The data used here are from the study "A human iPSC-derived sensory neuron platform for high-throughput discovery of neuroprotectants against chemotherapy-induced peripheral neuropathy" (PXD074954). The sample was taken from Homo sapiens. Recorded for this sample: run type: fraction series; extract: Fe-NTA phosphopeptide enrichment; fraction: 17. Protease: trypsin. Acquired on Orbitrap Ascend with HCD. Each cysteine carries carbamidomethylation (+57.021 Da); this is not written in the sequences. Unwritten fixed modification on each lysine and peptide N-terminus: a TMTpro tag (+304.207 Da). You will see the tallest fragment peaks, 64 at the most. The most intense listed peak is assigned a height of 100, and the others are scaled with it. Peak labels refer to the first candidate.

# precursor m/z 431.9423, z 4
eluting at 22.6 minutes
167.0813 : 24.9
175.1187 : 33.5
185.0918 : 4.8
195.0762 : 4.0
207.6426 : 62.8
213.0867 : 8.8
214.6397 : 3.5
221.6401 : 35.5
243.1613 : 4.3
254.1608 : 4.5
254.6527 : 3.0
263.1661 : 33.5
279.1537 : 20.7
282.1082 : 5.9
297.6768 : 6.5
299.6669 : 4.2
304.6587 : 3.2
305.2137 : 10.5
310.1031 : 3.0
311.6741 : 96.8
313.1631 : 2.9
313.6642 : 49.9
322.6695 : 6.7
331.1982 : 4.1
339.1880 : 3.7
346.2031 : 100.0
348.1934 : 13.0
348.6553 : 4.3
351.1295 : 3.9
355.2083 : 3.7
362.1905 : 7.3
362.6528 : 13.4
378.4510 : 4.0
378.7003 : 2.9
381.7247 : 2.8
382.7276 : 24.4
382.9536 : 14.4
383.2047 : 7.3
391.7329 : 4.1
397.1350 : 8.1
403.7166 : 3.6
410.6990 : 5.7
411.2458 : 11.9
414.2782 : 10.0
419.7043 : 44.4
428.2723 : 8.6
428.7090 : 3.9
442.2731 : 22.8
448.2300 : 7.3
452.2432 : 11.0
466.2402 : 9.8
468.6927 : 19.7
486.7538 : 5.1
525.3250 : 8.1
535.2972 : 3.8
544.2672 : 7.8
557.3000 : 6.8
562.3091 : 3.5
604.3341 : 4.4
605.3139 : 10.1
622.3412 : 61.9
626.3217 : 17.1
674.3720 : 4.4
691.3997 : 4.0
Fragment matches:
- 175.1187: y1 +R
- 428.2723: y3 +PR
- 214.6397: y3^2
- 525.3250: y4 +P
- 263.1661: y4^2
- 442.2731: b1 +H
- 221.6401: b1^2
- 557.3000: b2 +D
- 279.1537: b2^2
- 362.6528: b3^2 +S(ph)
- 468.6927: b5^2 +PD
- 411.2458: y3-17
- 254.6527: y4-17^2
- 297.6768: y5-98^2
- 691.3997: y6-98
- 346.2031: y6-98^2
- 403.7166: y7-98^2
- 452.2432: y8-98^2
- 626.3217: b3-98
- 313.6642: b3-98^2
- 362.1905: b4-98^2
- 419.7043: b5-98^2
- 414.2782: a1
- 185.0918: int(PD-28)
- 213.0867: int(PD)
- 254.1608: int(PR)
- 305.2137: tag ion
Rank 1: HDS(ph)PDPS(ph)PPRR - very high
Modifications: phosphorylation on S3 and phosphorylation on S7; Elemental formula: C60[13C]7H108N20[15N]2O27P2; Precursor mass error: -0.2 ppm; Matched intensity: 53%; Neutral mass: 1723.740 Da; Residues the ladder does not order: P4-D5, P6-S7, P9-R10